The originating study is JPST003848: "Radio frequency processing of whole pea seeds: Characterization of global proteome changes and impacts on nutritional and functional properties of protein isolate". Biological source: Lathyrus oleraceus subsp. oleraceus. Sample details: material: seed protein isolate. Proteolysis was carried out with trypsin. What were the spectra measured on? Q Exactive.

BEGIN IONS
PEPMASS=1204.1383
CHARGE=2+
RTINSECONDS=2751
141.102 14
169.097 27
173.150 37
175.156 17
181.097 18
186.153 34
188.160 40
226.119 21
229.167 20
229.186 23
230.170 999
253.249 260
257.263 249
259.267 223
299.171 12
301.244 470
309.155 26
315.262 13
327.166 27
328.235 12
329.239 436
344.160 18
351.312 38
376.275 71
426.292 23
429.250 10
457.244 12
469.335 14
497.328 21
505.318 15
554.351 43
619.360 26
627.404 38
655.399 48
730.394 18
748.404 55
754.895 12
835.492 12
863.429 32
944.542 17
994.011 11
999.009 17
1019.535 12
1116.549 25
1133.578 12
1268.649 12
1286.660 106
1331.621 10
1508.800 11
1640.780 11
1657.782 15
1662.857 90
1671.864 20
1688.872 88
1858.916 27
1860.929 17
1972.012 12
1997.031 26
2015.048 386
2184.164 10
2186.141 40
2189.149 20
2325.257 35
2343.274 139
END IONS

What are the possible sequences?
(+229.16)-VPAGTPM(+15.99)YLVNRDENEK(+229.16)
Posterior probability: 0.99
Next best: -

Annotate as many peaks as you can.
- 226.12: int. PAG
- 230.17: intact tag
- 301.24: a1
- 327.17: int. PAGT
- 329.24: b1
- 376.28: y1
- 426.29: b2
- 469.34: a3
- 497.33: b3
- 505.32: y2
- 554.35: b4
- 619.36: y3
- 627.40: a5
- 655.40: b5
- 730.39: y4-H2O
- 748.40: y4
- 754.90: y10^2
- 835.49: b7-CH4SO
- 863.43: y5
- 1019.54: y6
- 1116.55: y7-NH3
- 1133.58: y7
- 1508.80: y10
- 1688.87: y12-CH4SO
- 2015.05: y16-CH4SO

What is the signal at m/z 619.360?
Identity of m/z 619.360: y3 - the last 3 residues (NEK), charge 1+.

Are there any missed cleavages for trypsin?
It contains 1, located after R12.

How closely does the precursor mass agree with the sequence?
The calculated value is m/z 1204.1382, and the resulting error is +0.1 ppm.

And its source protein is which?
p54 protein (p54, O49927, Pisum sativum), residues 182 to 198.